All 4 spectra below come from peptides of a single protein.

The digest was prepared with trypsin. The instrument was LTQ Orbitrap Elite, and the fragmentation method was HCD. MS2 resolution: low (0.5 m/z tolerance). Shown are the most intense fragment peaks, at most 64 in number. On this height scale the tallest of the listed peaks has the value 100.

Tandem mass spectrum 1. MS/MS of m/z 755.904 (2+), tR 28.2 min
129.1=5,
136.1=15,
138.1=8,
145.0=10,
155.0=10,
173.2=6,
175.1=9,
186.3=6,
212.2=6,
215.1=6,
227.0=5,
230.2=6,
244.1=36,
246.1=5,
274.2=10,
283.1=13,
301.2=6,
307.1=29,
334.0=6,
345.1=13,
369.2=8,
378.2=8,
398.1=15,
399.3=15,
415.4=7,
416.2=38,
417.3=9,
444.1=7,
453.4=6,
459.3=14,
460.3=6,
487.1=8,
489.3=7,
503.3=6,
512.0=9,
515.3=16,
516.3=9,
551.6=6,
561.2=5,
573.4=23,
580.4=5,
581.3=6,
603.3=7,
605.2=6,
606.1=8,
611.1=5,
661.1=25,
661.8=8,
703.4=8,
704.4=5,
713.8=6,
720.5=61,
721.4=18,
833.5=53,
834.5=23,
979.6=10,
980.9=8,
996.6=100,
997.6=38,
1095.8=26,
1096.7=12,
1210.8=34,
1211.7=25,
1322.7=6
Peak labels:
  175.1 y1 +R
  274.2 y2 +V
  459.3 y4 +GK
  573.4 y5 +N
  720.5 y6 +F
  833.5 y7 +L
  996.6 y8 +Y
  1095.8 y9 +V
  1210.8 y10 +D
  173.2 b2 +AT
  301.2 b3 +Q
  416.2 b4 +D
  515.3 b5 +V
  703.4 y6-NH3
  979.6 y8-NH3
  155.0 b2-H2O
  283.1 b3-H2O
  398.1 b4-H2O
  145.0 a2
  136.1 immonium Y
  417.3 b4 isotope
  460.3 y4 isotope
  721.4 y6 isotope
  834.5 y7 isotope
  997.6 y8 isotope
  1096.7 y9 isotope
  1211.7 y10 isotope
Peptide candidates:
1. ATQDVYLFNGKVR, firm, 99%

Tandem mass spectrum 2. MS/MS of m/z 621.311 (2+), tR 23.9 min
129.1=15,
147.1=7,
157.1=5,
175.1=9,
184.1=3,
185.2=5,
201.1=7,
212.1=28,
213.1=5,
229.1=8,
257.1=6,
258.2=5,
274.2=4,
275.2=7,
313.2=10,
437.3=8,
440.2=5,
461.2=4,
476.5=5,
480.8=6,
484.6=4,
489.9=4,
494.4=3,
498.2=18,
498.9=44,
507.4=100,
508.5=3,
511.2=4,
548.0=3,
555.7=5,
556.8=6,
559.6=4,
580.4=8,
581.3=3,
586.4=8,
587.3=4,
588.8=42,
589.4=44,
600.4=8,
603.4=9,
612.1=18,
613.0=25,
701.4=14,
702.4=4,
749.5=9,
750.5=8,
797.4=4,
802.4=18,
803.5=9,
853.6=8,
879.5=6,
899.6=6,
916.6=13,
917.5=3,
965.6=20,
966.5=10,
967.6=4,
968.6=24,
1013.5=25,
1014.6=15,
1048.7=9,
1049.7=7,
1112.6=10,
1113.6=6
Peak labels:
  175.1 y1 +R
  274.2 y2 +V
  437.3 y3 +Y
  600.4 y4 +Y
  701.4 y5 +T
  802.4 y6 +T
  916.6 y7 +N
  1013.5 y8 +P
  507.4 y8 2+
  229.1 b2 +LD
  440.2 b4 +PN
  968.6 b8
  899.6 y7-NH3
  201.1 a2
  702.4 y5 isotope
  803.5 y6 isotope
  917.5 y7 isotope
  1014.6 y8 isotope
Peptide candidates:
1. LDPNTTYYVR, firm, 99%

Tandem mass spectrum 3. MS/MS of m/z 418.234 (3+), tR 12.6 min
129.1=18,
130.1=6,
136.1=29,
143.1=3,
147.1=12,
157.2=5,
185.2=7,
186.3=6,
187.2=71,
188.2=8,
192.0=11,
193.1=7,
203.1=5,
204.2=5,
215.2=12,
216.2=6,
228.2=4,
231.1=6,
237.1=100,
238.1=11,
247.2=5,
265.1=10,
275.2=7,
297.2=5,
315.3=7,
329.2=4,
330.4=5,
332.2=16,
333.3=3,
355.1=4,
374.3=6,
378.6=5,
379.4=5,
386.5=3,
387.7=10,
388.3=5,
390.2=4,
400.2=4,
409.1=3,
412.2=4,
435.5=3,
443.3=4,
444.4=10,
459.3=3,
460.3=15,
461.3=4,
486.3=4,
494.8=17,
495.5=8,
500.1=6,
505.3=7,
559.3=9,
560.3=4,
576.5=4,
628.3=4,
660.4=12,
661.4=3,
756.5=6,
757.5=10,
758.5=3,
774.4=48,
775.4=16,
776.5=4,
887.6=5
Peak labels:
  147.1 y1 +K
  275.2 y2 +Q
  332.2 y3 +G
  460.3 y4 +K
  559.3 y5 +V
  187.2 y5 3+
  660.4 y6 +T
  774.4 y7 +N
  387.7 y7 2+
  887.6 y8 +I
  444.4 y8 2+
  494.8 y9 2+ +T
  576.5 y10 2+ +Y
  265.1 b2 +TY
  129.1 y1-H2O
  443.3 y4-NH3
  756.5 y7-H2O
  237.1 a2
  136.1 immonium Y
  560.3 y5 isotope
  661.4 y6 isotope
Peptide candidates:
1. TYTINTVKGQK, firm, 99%

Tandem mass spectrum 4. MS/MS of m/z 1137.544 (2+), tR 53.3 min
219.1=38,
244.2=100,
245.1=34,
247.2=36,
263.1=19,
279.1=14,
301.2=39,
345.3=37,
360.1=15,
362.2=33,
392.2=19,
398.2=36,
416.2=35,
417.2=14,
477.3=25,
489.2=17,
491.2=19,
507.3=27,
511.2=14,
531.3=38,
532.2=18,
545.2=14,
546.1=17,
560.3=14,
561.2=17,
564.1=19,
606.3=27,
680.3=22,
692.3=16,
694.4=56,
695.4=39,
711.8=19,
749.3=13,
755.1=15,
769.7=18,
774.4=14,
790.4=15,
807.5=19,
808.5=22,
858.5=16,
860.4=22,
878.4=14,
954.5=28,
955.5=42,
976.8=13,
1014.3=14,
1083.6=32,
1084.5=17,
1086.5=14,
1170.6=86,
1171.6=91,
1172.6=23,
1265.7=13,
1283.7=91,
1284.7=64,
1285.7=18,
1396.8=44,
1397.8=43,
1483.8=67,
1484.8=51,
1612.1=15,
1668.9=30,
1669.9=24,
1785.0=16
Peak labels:
  244.2 y2 +PK
  345.3 y3 +T
  416.2 y4 +A
  531.3 y5 +D
  694.4 y6 +Y
  807.5 y7 +I
  954.5 y8 +F
  1083.6 y9 +E
  1170.6 y10 +S
  1283.7 y11 +L
  1396.8 y12 +L
  1483.8 y13 +S
  1612.1 y14 +Q
  1668.9 y15 +G
  247.2 b2 +VF
  362.2 b3 +D
  491.2 b4 +E
  606.3 b5 +D
  878.4 b8 +GQS
  398.2 y4-H2O
  790.4 y7-NH3
  1265.7 y11-H2O
  774.4 b7-NH3
  860.4 b8-H2O
  1086.5 b10-H2O
  219.1 a2
  532.2 y5 isotope
  1084.5 y9 isotope
  1284.7 y11 isotope
  1397.8 y12 isotope
  1484.8 y13 isotope
  1669.9 y15 isotope
Peptide candidates:
1. VFDEDGQSLLSEFIYDATPK, firm, 99%

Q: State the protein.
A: Uncharacterized protein (Ccel_1475, B8I203, Ruminiclostridium cellulolyticum).

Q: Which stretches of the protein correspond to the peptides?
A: LDPNTTYYVR (115-124), VFDEDGQSLLSEFIYDATPK (199-218), TYTINTVKGQK (219-229), ATQDVYLFNGKVR (273-285).

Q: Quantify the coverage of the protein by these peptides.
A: 17% of the sequence (54 out of 327 residues).